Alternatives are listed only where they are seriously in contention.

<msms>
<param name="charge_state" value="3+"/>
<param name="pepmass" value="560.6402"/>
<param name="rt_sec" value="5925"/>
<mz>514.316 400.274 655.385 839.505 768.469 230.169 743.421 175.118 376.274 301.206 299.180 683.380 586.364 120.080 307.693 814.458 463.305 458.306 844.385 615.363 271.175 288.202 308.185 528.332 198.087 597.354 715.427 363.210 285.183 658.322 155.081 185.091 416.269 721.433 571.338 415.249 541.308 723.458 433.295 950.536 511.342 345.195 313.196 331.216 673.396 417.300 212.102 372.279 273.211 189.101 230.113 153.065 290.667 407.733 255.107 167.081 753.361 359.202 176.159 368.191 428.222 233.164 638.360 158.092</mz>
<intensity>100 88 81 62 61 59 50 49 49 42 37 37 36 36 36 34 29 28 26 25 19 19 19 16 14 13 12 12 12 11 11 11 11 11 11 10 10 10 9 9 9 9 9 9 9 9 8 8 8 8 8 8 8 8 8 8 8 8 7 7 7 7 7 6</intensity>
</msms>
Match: [+229.1629]-AVNTQALS[+79.9663]GAGILR (0.99)
PTMs: a TMT 6/10/11-plex tag on the N-terminus and phosphorylation on S8; Elemental formula: C66[13C]4H124N20[15N]O24P; Calculated monoisotopic mass: 1678.8970 Da; Precursor mass error: +1.0 ppm; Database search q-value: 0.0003; Protein's organism: Homo sapiens; Neutral mass: 1678.899 Da; Residues the ladder does not order: G9-A10, G11-I12
Labelled peaks:
- 158.092: y1-NH3
- 175.118: y1
- 212.102: int(TQ-H2O)
- 230.113: int(TQ)
- 230.169: intact tag
- 271.175: y2-NH3
- 273.211: a1
- 288.202: y2
- 301.206: b1
- 372.279: a2
- 400.274: b2
- 458.306: y4
- 514.316: b3
- 586.364: y6
- 597.354: b4-H2O
- 615.363: b4
- 655.385: y7-H3PO4
- 715.427: a5
- 743.421: b5
- 753.361: y7
- 768.469: y8-H3PO4
- 814.458: b6
- 839.505: y9-H3PO4

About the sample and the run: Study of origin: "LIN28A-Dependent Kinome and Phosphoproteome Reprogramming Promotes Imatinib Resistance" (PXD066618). The sample material stems from Homo sapiens. Recorded for this sample: material: cells; medium: IMDM with GlutaMAX and 10% fetal bovine serum; extract: pSer/pThr phosphopeptides (Ti4+-IMAC). Peptides were generated by digestion with trypsin. Fragment spectra were generated by HCD and measured on Q Exactive Plus.